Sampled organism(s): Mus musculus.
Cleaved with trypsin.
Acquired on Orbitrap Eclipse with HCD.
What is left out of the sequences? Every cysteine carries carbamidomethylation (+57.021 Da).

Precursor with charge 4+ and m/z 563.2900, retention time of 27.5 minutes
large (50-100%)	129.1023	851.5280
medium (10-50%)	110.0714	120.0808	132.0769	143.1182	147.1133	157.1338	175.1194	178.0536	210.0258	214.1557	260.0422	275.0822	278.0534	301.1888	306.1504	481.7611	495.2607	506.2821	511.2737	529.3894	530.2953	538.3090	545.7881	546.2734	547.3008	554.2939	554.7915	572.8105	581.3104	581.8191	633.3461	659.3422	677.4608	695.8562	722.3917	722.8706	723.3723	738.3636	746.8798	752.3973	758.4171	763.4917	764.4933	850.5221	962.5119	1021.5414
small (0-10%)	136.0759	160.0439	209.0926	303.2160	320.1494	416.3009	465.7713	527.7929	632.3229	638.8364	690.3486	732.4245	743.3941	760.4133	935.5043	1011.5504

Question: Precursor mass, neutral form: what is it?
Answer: 2249.131 Da, obtained as 4 × (m/z − 1.00728).

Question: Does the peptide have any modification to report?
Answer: No.

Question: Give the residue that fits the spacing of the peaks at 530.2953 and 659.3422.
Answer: For a gap of 129.0469, the match is glutamate (E), with residue mass 129.0426.

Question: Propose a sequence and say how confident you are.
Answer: IPRHEVTEISNTDVETQPGK (0.99)

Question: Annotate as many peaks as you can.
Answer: {"Imm-H": 110.07, "y1-H2O+": 129.10, "y1+": 147.11, "b3-H2O++": 175.12, "y3+": 301.19, "b8++": 481.76, "y5+": 530.30, "b9++": 538.31, "b10-H2O++": 572.81, "b10++": 581.82, "b5+": 633.35, "b11++": 638.84, "y6+": 659.34, "b6+": 732.42, "b13-NH3++": 738.36, "b13++": 746.88, "y7+": 758.42, "b8+": 962.51}
Probably co-isolated: NCSSFLIKR, charge 2, m/z 562.80; its peaks: b2+ 275.08, y2+ 303.22, y3+ 416.30, y4+ 529.39, y6+ 763.49, y7+ 850.52